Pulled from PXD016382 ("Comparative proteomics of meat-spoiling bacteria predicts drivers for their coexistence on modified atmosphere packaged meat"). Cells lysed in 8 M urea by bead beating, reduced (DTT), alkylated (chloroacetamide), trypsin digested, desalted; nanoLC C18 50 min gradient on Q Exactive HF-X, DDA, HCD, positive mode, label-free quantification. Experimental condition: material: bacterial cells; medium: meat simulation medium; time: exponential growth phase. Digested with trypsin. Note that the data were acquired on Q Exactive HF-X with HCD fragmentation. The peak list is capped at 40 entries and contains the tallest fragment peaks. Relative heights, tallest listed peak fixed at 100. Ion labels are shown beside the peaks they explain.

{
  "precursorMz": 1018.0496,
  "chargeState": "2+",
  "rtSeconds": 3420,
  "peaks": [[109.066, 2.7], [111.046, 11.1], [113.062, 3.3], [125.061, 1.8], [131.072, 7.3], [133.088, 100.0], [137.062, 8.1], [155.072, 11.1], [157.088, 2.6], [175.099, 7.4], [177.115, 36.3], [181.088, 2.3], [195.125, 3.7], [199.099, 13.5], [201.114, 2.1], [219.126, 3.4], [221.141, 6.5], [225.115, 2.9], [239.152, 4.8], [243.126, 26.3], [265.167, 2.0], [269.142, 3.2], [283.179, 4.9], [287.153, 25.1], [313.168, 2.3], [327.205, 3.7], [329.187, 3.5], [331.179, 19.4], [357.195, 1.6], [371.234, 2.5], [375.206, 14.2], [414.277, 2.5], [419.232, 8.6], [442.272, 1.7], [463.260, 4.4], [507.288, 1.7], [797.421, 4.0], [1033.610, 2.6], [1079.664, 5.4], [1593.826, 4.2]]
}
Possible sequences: unknown
Measured neutral mass: 2034.085 Da